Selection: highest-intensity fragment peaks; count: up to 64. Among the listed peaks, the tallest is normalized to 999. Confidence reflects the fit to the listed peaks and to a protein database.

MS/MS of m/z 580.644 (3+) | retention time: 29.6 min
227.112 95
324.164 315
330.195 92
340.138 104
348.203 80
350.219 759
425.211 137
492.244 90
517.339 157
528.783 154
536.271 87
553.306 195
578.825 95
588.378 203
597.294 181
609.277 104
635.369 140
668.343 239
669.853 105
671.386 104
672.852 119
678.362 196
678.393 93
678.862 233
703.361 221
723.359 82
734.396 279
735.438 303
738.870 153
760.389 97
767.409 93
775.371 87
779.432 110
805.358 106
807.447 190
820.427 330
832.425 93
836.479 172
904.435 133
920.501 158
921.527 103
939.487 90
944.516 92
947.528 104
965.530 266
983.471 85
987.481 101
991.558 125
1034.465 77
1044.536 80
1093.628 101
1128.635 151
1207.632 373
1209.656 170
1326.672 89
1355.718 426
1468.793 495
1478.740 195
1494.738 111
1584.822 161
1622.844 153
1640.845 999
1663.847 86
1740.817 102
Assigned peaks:
517.34: y4
588.38: y5
669.85: y11-NH3^2
678.36: y11^2
678.86: y11^2 isotope
735.44: y6
836.48: y7
904.44: b8
947.53: y8-H2O
965.53: y8
987.48: b9-H2O
1093.63: y9
1355.72: y11
1468.79: y12
1622.84: y14-H2O
1640.85: y14
Candidate sequences:
#1 VGDLFDKETFAEKLK	high
Mods: none | Calculated monoisotopic mass: 1738.9142 Da | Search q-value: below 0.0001 | Organism: Escherichia coli | Neutral mass: 1738.910 Da | Order not shown by the fragments: G2-D3, F5-D6, E12-K15

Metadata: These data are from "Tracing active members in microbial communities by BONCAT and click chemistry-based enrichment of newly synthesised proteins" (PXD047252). The study covers Saccharomyces cerevisiae and Escherichia coli str. K-12 substr. W3110. Protein digestion was performed with trypsin. The data come from Bruker Daltonics timsTOF series.